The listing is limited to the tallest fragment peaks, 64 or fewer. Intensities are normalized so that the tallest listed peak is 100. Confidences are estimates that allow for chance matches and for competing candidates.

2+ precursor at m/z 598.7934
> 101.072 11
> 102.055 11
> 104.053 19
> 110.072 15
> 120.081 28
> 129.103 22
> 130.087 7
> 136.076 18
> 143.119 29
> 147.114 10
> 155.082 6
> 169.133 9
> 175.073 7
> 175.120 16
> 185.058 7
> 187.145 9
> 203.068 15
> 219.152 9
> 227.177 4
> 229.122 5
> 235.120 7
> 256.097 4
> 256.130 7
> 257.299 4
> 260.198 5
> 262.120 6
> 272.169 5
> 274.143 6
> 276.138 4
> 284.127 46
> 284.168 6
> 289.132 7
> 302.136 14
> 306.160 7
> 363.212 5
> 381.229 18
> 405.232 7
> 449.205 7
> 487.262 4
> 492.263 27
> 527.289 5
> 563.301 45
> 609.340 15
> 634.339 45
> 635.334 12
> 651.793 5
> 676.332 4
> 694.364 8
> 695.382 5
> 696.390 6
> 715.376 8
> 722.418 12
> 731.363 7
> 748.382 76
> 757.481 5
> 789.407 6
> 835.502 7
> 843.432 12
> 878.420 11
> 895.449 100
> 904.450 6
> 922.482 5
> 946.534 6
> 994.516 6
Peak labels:
- 104.053: Imm-M
- 120.081: Imm-F
- 175.073: a2
- 175.120: y1
- 185.058: b2-H2O
- 203.068: b2
- 262.120: FN internal
- 274.143: a3
- 284.127: b3-H2O
- 289.132: y2-NH3
- 302.136: b3
- 306.160: y2
- 405.232: y3
- 449.205: b4
- 492.263: y4
- 563.301: y5
- 634.339: y6
- 748.382: y7
- 878.420: y8-NH3
- 895.449: y8
- 994.516: y9
Likeliest peptide: DSVFNAASVMR
Match probability: 0.99
Mods: none
Monoisotopic mass: 1195.5656 Da
Error: +5.6 ppm
Intensity explained: 58%
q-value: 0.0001
Protein: endopeptidase La (SAMN02745219_00817, A0A1M6D3Z8)
Residues: 511-521
Neutral mass: 1195.572 Da
Stretches of unproven order: D1-S2

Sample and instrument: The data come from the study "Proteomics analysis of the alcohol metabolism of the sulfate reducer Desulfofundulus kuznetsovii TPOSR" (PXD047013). The sample comes from Desulfofundulus sp. TPOSR. Sample details: strain: TPOSR (DSM 110707); genome: GCF_011393055.1; material: cells; treatment: lactate (20 mM) as electron donor; time: mid-exponential phase. The sample was digested using trypsin. Fragmentation by HCD; spectra measured on Orbitrap Exploris 480.